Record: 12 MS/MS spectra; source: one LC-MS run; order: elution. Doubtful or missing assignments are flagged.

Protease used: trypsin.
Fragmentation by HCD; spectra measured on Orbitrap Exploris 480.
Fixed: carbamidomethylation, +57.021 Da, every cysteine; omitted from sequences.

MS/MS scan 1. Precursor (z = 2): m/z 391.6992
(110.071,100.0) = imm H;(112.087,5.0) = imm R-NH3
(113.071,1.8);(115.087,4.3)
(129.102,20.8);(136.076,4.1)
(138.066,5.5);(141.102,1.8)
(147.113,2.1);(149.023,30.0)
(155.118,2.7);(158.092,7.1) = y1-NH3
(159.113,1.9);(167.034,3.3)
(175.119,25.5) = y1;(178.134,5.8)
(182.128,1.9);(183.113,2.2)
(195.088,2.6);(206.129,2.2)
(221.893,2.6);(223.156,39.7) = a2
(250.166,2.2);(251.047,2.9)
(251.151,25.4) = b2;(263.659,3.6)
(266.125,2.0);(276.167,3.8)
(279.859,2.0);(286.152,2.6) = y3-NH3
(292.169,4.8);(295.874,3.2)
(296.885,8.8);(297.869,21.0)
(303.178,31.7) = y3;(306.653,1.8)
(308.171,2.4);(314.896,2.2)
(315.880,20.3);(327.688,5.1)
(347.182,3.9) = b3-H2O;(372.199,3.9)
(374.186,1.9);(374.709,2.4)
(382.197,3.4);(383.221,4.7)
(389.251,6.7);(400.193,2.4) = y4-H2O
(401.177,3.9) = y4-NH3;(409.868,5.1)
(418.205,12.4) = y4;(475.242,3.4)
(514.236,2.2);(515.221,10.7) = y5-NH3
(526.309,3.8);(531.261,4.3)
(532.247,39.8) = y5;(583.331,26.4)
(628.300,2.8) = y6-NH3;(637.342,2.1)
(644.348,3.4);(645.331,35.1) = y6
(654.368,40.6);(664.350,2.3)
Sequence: HLNN(+0.98)GAR, probability 0.99

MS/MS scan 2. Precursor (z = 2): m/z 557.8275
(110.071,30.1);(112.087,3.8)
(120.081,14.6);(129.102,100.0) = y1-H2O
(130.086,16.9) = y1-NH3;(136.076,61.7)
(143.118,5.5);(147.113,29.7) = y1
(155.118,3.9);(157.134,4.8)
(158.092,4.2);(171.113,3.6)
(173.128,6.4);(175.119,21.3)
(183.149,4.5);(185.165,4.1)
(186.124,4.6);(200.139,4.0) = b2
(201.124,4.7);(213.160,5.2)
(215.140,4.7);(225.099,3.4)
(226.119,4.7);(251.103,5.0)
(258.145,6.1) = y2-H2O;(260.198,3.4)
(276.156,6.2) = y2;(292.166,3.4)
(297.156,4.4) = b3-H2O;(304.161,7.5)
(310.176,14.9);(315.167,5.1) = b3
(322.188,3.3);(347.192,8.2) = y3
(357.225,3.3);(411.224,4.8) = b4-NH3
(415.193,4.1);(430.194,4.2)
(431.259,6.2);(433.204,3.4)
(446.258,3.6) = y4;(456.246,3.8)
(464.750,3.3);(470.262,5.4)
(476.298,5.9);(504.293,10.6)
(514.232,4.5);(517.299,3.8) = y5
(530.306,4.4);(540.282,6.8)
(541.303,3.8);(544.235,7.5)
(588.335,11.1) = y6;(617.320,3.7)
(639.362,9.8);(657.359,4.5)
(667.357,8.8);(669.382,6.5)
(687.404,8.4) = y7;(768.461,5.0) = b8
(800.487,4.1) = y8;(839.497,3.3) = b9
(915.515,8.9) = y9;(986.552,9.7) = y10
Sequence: KADLVAAVAEK, probability 0.99

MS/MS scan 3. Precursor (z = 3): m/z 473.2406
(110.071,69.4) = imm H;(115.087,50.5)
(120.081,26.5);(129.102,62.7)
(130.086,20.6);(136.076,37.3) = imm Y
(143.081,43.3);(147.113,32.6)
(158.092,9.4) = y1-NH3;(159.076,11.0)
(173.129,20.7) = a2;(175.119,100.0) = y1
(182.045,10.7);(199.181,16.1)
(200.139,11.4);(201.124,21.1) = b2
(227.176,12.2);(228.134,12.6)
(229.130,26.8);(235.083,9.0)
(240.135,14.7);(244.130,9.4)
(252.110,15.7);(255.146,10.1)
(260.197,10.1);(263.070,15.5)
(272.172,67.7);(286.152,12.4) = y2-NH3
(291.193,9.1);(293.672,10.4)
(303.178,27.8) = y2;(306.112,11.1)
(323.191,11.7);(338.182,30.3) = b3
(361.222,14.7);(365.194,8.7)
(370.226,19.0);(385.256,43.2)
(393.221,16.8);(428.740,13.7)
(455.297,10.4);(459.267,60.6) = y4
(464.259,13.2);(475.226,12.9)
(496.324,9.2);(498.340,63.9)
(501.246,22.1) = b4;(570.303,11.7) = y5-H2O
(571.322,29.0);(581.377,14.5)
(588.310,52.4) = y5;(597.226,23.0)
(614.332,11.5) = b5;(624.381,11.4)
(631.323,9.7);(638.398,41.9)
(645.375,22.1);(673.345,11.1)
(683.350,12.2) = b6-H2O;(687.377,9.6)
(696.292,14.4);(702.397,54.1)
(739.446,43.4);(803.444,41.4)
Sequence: SLHYLSEEGVQR, probability 0.99

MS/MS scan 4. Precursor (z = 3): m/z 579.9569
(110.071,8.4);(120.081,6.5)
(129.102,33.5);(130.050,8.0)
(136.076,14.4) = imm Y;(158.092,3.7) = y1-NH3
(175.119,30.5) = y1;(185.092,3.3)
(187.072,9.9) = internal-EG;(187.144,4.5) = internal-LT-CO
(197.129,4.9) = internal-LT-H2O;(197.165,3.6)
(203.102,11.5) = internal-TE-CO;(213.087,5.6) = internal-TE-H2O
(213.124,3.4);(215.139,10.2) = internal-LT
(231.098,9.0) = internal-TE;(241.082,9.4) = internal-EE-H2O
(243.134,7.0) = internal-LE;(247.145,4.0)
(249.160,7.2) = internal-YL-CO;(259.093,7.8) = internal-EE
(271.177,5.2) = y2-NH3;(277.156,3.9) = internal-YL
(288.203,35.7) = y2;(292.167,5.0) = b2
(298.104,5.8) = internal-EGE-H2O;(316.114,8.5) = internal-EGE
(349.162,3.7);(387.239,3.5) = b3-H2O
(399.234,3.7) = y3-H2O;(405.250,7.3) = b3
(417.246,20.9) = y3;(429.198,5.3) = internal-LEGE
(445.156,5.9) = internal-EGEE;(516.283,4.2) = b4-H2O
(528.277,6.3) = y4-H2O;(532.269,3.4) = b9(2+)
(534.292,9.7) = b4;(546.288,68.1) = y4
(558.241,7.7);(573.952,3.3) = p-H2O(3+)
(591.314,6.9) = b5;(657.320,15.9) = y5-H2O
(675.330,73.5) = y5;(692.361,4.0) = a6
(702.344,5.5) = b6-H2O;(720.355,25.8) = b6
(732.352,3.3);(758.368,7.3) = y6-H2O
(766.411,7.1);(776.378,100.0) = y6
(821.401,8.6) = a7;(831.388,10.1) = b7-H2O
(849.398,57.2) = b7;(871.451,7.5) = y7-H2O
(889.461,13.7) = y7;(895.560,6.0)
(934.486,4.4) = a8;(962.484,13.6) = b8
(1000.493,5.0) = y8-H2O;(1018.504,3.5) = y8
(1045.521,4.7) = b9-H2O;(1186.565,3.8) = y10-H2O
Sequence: KYLEGEELTEEEIR, probability 0.99

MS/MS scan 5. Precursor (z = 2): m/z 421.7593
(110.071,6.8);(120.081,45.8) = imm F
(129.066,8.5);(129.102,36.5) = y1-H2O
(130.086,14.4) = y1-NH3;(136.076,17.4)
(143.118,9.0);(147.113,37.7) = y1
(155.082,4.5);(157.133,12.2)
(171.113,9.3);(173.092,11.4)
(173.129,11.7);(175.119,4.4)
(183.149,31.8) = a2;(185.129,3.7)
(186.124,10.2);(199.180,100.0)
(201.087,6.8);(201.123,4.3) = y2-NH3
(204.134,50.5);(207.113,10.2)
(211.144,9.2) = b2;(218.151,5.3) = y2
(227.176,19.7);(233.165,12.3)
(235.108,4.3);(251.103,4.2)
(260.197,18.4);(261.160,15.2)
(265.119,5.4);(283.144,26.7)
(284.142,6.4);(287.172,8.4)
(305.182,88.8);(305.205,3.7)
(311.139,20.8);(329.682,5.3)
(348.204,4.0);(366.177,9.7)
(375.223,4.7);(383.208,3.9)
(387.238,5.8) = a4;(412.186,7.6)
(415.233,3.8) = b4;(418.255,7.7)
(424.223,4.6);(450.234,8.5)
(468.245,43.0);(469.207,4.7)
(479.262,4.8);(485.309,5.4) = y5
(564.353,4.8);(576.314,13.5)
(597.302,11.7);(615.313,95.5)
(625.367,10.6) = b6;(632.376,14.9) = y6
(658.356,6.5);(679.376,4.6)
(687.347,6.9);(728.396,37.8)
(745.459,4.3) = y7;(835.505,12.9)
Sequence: PIFGPIAK, probability 0.90

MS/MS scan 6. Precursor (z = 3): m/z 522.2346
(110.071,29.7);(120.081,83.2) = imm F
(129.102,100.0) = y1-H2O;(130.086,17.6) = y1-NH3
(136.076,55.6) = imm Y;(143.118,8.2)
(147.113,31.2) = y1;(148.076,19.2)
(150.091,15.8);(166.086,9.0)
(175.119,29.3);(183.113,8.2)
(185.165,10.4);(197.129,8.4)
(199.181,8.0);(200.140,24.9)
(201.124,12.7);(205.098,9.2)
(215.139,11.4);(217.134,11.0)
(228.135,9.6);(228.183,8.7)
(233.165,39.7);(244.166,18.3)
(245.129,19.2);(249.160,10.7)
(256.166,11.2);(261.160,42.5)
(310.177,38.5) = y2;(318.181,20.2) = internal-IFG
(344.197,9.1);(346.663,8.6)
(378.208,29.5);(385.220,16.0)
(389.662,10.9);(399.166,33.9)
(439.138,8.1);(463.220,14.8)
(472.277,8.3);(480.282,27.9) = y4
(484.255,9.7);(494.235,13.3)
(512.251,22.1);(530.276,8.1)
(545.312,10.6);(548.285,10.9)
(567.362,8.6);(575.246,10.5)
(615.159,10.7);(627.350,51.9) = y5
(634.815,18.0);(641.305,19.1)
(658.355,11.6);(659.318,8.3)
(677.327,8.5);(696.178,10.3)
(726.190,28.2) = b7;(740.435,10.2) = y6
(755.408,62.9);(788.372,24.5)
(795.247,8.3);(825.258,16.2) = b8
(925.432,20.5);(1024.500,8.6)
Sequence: GEVSGDQVIFGIYK, carrying an iron(III) ion in place of three protons (+52.911 Da) at an undetermined site, probability 0.40; alternatively other, probability 0.60

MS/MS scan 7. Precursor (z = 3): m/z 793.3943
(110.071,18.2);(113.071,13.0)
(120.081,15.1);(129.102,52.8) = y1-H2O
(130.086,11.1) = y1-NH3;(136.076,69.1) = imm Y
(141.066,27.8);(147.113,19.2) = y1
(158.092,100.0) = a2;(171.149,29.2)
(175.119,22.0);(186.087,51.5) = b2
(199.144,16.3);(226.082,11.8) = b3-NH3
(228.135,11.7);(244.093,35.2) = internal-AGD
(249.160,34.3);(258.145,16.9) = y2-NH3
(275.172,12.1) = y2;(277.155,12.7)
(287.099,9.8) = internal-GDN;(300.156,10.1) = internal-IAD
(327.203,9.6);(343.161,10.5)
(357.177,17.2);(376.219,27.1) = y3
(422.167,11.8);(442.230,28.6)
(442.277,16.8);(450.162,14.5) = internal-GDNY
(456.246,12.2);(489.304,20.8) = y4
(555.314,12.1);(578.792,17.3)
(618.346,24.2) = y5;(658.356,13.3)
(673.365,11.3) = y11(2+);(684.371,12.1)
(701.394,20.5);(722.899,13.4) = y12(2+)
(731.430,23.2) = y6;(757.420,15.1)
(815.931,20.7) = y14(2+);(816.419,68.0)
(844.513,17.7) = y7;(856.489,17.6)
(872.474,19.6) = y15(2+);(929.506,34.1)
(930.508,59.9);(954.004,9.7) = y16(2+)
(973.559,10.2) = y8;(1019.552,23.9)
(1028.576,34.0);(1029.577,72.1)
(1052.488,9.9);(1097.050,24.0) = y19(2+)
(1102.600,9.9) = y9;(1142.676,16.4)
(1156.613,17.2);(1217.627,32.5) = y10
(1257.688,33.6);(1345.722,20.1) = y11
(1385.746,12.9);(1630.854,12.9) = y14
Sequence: NAGDNYIADVKDEELLELTQK, probability 0.99

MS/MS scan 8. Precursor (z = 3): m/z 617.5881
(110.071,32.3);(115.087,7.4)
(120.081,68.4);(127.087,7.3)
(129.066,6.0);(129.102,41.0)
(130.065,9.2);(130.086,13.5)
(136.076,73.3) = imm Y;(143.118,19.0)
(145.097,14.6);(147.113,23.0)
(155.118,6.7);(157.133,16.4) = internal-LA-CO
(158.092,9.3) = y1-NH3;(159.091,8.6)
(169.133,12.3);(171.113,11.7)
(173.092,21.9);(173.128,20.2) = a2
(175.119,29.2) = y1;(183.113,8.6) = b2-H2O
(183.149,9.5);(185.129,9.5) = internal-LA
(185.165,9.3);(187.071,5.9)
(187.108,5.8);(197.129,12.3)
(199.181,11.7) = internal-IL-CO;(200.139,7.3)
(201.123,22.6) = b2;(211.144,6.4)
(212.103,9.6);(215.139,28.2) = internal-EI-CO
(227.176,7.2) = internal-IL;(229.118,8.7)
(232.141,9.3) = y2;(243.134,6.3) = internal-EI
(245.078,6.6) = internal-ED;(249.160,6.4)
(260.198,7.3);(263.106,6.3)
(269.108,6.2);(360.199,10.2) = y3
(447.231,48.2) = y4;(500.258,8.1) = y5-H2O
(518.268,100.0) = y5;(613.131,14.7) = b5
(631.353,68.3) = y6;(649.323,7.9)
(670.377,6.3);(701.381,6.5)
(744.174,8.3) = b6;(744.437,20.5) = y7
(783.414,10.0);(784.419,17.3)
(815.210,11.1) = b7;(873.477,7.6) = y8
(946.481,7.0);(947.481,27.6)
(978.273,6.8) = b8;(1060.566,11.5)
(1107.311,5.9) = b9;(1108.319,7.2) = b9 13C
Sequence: LSDEDMAYEILASQGR and an iron(III) ion in place of three protons (+52.911 Da), position not fixed by the fragments, probability 0.90

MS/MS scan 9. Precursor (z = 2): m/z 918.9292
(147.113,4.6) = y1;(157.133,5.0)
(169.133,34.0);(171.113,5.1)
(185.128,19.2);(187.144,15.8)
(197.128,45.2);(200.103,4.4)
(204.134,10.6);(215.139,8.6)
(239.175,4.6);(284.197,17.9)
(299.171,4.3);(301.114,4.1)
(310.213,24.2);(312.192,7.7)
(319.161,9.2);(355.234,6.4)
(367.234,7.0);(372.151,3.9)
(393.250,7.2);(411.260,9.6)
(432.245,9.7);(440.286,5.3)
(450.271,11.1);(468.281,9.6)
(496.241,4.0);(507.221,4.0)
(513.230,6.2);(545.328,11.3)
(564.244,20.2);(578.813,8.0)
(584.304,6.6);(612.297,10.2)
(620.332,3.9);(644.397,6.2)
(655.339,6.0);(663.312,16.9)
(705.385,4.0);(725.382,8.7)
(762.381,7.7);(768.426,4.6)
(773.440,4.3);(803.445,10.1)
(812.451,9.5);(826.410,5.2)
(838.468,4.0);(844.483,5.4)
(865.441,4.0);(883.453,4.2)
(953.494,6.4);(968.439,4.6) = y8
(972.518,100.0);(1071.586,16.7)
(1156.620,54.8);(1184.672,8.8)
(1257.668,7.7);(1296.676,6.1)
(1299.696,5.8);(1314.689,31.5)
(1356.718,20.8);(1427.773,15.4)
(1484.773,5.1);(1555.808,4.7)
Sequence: MLGPAGNEVDMDALFEK, probability 0.60; alternatively VAICGGSGSEFIYDAYK, probability 0.10; alternatively other, probability 0.30
Different peptides fit this precursor.

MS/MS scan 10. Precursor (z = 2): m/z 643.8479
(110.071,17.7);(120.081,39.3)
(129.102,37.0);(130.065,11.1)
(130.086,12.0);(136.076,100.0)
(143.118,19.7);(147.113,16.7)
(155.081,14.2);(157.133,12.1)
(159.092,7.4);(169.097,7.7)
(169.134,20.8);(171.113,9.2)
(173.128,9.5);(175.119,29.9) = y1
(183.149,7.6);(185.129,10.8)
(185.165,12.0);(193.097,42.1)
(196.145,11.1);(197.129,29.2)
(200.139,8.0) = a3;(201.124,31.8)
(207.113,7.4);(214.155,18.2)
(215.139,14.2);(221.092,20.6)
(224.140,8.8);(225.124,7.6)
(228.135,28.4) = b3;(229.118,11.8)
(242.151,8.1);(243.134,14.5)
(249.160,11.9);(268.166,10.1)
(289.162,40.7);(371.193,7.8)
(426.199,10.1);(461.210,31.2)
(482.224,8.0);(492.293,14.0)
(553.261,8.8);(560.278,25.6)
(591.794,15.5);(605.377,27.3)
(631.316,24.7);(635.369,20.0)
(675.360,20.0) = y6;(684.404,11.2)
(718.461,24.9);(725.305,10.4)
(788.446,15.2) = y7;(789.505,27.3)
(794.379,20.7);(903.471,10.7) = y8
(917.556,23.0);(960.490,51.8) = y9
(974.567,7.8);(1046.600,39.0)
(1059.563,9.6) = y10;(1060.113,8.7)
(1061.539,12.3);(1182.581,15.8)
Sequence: GGLVGDIAQMLGR, probability 0.90

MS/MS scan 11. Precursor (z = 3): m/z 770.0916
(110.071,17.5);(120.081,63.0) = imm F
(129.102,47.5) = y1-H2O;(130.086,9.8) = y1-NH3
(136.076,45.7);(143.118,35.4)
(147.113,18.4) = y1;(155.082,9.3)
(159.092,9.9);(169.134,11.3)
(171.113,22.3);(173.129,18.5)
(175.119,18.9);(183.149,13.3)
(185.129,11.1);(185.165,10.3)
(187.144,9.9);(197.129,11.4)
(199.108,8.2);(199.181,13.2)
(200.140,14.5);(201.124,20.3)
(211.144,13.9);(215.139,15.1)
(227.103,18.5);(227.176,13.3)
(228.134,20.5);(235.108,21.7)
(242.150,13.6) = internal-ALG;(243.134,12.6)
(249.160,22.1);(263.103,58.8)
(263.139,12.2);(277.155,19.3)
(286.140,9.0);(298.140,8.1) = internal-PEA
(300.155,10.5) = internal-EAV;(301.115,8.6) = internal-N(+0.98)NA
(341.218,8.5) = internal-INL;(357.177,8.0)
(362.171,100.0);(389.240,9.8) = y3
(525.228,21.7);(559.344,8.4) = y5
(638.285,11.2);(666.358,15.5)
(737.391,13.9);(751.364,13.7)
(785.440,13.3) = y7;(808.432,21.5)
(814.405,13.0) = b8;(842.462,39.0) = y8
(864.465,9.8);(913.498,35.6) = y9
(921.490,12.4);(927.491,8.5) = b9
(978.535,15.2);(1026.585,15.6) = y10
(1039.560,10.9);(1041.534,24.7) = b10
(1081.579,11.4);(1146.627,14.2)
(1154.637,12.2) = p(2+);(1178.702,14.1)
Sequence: VN(+0.98)NALGPFINLQLAGPEAVLEK, probability 0.60; alternatively VNN(+0.98)ALGPFINLQLAGPEAVLEK, probability 0.30
Too few site-determining ions to place the modification firmly.

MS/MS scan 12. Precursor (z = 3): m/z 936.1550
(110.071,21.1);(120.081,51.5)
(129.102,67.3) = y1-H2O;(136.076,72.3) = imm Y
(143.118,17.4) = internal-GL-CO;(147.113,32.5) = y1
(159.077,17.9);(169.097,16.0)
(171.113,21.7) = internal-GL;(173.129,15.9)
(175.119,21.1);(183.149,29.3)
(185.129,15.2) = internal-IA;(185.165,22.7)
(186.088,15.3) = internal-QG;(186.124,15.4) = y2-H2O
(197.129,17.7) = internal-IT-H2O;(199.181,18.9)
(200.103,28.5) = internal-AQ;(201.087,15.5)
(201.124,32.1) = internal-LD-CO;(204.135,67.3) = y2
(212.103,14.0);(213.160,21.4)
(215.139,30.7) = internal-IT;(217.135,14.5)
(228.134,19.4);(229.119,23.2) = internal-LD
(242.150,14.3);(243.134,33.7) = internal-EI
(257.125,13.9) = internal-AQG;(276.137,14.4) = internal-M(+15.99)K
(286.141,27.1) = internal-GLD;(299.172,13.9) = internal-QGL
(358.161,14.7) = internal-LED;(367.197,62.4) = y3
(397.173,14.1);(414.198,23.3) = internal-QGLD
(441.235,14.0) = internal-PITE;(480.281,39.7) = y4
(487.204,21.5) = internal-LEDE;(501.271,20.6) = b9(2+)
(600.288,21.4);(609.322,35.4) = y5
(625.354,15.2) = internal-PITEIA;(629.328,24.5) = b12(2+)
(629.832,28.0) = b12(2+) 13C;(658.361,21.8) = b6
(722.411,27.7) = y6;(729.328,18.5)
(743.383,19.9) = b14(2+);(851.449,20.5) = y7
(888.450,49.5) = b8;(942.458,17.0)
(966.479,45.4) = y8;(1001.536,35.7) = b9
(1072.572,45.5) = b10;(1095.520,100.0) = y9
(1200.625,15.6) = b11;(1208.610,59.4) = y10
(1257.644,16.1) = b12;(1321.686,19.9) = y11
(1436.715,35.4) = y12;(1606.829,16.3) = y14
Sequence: ATM(+15.99)KPITEIAQGLDLLEDEIELYGK, probability 0.98